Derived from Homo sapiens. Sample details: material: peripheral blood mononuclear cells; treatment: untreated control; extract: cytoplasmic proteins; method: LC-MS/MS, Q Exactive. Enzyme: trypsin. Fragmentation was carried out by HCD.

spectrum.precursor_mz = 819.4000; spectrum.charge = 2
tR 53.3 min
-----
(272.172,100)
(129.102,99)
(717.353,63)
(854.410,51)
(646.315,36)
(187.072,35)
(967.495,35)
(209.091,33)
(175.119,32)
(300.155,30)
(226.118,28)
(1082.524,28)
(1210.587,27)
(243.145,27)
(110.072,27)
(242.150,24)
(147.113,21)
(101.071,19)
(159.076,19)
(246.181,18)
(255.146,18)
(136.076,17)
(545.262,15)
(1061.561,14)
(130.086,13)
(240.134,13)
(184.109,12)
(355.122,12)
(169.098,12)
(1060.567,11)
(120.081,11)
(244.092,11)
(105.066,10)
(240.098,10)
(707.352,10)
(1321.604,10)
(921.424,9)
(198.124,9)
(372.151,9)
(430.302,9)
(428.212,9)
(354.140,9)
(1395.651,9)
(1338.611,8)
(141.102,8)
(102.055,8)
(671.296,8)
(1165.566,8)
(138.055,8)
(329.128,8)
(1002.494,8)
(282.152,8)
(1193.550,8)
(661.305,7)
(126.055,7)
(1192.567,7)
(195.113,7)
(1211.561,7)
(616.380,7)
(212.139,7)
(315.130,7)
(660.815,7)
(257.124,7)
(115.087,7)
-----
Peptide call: DALQQDLHATGSEPR
Posterior probability: 0.99
Modified residues: none; Chemical formula: C67H108N22O26; Theoretical neutral mass: 1636.7805 Da; Mass error: +3.0 ppm; Intensity explained: 55%; Cleavages seen: 11 of 14; Source protein: Ras-related protein Rab-44 (RAB44, Q7Z6P3); Taxon: Homo sapiens; Order not fixed by the main ion series: D1-A2, G11-E13
Labelled peaks: {"y1": 175.12, "y2": 272.17, "y5": 545.26, "y6": 646.32, "y7": 717.35, "y8": 854.41, "y9": 967.50, "y10": 1082.52, "y11": 1210.59, "b2": 187.07, "b3": 300.16, "b4": 428.21, "b6": 671.30, "y2-NH3": 255.15, "y11-H2O": 1192.57, "y11-NH3": 1193.55, "y12-NH3": 1321.60, "y12-H2O^2": 660.82, "y12-NH3^2": 661.31, "a2": 159.08, "internal LQ": 242.15, "internal QD": 244.09, "internal QQ": 257.12, "internal QQD": 372.15, "imm. Q": 101.07, "imm. E": 102.06, "imm. H": 110.07}